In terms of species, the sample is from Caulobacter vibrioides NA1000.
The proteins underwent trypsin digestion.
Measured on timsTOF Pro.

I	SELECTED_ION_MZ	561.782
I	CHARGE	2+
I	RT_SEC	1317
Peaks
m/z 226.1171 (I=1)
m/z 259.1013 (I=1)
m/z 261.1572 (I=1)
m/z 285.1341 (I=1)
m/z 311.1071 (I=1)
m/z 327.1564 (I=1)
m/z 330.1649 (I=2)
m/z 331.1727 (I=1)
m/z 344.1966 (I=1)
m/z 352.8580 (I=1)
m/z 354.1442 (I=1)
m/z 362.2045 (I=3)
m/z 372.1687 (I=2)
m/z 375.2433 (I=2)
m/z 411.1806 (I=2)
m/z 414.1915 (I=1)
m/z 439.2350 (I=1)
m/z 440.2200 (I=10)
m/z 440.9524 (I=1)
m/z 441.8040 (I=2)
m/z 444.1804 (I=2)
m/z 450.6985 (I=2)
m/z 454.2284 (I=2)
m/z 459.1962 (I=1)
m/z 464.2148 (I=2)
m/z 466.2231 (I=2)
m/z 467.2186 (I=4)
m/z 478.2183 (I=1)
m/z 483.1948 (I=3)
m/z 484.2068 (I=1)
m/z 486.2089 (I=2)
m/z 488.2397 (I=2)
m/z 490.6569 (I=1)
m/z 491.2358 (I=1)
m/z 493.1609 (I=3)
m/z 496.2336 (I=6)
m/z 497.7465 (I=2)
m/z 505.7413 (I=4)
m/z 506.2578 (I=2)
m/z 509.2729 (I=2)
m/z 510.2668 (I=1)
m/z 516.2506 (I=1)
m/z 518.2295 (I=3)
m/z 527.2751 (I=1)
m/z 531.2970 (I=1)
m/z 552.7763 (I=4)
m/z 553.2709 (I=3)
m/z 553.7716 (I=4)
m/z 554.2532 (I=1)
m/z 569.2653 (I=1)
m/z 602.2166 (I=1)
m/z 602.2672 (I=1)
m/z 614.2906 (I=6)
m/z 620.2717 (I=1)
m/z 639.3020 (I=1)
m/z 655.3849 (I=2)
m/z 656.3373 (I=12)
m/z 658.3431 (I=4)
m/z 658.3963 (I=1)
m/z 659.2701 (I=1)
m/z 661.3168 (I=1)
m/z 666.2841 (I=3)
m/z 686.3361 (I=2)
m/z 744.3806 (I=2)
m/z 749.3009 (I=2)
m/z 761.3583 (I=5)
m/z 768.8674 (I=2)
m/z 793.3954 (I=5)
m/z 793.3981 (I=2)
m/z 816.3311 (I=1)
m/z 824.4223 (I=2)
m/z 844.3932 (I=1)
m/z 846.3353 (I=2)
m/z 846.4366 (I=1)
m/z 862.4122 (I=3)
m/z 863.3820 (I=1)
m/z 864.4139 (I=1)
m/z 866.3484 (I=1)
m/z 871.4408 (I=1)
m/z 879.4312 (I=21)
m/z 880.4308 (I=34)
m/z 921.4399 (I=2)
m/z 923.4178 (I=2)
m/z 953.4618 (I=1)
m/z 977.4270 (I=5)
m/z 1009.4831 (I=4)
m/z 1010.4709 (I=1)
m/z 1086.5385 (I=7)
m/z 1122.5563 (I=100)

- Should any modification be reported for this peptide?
  Nope.

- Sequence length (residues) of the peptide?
  Peptide length = 9 residues.

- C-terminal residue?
  K = lysine.

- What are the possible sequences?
  * IESHFFTNK: near certain, 99%

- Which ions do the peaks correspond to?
  1122.56: precursor, 880.43: y7, 656.34: y5, 496.23: y8-H2O++, 614.29: b5, 761.36: b6, 1009.48: y8, 552.78: precursor-H2O++, 467.22: b4, 862.41: b7, 553.27: precursor-NH3++, 362.20: y3, 793.40: y6, 372.17: SHF internal, 509.27: y4, 330.16: b3, 844.39: b7-H2O, 639.30: y5-NH3, 261.16: y2, 344.20: y3-H2O

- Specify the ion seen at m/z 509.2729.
  The ion observed at m/z 509.2729 is y4. It represents the last 4 residues (FTNK), charge 1+.

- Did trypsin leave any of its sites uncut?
  There are none.